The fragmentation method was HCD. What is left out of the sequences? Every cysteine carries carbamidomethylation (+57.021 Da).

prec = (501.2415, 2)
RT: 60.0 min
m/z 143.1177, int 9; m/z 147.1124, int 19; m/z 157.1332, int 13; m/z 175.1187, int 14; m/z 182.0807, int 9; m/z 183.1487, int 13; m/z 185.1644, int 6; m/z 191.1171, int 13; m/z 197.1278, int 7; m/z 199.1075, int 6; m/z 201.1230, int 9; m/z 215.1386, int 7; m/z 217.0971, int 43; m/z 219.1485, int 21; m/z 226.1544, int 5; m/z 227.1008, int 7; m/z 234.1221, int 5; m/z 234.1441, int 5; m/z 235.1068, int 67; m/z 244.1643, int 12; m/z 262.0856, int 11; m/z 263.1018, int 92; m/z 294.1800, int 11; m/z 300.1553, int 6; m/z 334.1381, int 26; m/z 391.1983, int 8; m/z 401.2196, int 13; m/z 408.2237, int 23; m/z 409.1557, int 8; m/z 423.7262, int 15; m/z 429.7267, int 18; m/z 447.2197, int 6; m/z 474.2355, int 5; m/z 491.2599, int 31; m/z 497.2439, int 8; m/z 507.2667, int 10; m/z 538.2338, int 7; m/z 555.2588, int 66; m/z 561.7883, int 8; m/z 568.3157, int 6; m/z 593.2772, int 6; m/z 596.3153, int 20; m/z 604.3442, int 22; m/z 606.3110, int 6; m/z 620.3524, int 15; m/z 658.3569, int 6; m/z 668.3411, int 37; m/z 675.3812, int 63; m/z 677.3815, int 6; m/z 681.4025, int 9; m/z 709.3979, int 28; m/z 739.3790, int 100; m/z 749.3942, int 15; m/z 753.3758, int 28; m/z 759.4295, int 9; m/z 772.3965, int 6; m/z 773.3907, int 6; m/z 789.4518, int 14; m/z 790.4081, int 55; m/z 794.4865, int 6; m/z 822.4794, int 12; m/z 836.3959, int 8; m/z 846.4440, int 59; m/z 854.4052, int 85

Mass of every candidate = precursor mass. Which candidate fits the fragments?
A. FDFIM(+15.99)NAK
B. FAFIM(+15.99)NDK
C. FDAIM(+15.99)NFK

Selected: C, FDAIM(+15.99)NFK.

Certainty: firm
Peak assignments:
ion	m/z
y1	147.1124
y2	294.1800
y3	408.2237
y4	555.2588
y5	668.3411
y6	739.3790
y7	854.4052
b2	263.1018
b3	334.1381
b4	447.2197
y3-NH3	391.1983
y4-CH4SO	491.2599
y4-NH3	538.2338
y5-CH4SO	604.3442
y6-CH4SO	675.3812
y7-CH4SO	790.4081
y7-H2O	836.3959
a2	235.1068
int. M(+15.99)N	262.0856
int. DAI	300.1553
int. M(+15.99)NF	409.1557